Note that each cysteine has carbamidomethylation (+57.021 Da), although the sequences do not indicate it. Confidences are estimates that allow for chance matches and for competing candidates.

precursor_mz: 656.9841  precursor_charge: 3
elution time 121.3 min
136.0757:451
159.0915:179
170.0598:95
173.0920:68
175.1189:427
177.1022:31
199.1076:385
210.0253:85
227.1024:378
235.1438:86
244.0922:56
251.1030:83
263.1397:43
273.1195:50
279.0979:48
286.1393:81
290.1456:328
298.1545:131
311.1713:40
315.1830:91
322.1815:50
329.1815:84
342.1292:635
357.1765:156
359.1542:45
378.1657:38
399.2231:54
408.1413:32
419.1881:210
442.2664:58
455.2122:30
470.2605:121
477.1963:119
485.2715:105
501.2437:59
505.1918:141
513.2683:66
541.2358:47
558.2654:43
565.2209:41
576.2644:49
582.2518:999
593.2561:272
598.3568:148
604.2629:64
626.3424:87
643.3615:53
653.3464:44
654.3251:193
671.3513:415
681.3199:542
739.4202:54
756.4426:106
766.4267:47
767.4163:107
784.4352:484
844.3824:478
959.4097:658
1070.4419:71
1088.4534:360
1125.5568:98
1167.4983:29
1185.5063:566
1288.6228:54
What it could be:
  WKADGLLPEDYVYEDR (prob. 99%)
Molecular formula: C90H129N21O29
Calculated mass: 1967.9265 Da
Precursor error: +2.0 ppm
Cleavages seen: 13 of 15
Taxon: Leishmania tarentolae
Neutral mass: 1967.930 Da
Order taken from the database: W1-K2, A3-D4
Assigned peaks: {"136.0757": "immonium Y", "159.0915": "immonium W", "175.1189": "y1", "199.1076": "int PE-CO", "227.1024": "int PE", "235.1438": "int YV-CO", "244.0922": "int ADG", "251.1030": "int DY-CO", "263.1397": "int YV", "273.1195": "y2-NH3", "279.0979": "int DY", "286.1393": "int DGL", "290.1456": "y2", "298.1545": "b2-NH3", "315.1830": "b2", "342.1292": "int PED", "357.1765": "int ADGL", "378.1657": "int DYV", "399.2231": "int DGLL", "408.1413": "int EDY", "419.1881": "y3", "455.2122": "int LPED", "501.2437": "b4", "505.1918": "int PEDY", "541.2358": "b5-NH3", "558.2654": "b5", "565.2209": "y4-NH3", "582.2518": "y4", "593.2561": "y9²⁺", "604.2629": "int PEDYV", "653.3464": "b6-H2O", "654.3251": "b6-NH3", "671.3513": "b6", "681.3199": "y5", "756.4426": "a7", "766.4267": "b7-H2O", "784.4352": "b7", "844.3824": "y6", "959.4097": "y7", "1070.4419": "y8-H2O", "1088.4534": "y8", "1125.5568": "b10", "1167.4983": "y9-H2O", "1185.5063": "y9", "1288.6228": "b11"}

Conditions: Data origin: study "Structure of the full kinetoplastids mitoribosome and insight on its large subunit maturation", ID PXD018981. Species in the dataset: Leishmania tarentolae and Trypanosoma cruzi cruzi. The digesting enzyme was trypsin. How were the spectra acquired? On Q Exactive, using HCD.